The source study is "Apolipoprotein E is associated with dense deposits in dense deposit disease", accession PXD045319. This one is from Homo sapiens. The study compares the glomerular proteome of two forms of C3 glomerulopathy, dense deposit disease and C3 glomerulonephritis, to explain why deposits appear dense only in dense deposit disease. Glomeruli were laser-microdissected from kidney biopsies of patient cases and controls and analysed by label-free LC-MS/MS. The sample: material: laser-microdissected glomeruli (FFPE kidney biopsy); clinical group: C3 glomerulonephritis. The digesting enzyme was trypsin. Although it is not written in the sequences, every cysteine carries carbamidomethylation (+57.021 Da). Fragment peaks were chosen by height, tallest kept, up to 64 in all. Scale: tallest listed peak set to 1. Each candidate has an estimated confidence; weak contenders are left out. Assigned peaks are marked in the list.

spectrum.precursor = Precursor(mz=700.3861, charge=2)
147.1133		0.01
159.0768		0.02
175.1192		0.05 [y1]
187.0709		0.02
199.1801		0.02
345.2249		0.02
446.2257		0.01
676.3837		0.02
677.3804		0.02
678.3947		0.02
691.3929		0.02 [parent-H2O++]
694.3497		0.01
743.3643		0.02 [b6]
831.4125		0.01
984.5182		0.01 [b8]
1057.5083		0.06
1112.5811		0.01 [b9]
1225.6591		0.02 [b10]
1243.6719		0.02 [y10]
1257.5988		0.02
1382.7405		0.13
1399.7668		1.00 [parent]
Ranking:
  RSIQEELQQLR (prob. 90%)
Mods: none
Formula: C58H102N20O20
Monoisotopic mass: 1398.7579 Da
Precursor error: -0.2 ppm
Explained intensity: 74%
Protein: Plectin (PLEC, Q15149)
Position in protein: 1553-1563
Observed mass: 1398.758 Da
Order not shown by the fragments: S2-E6, L7-Q8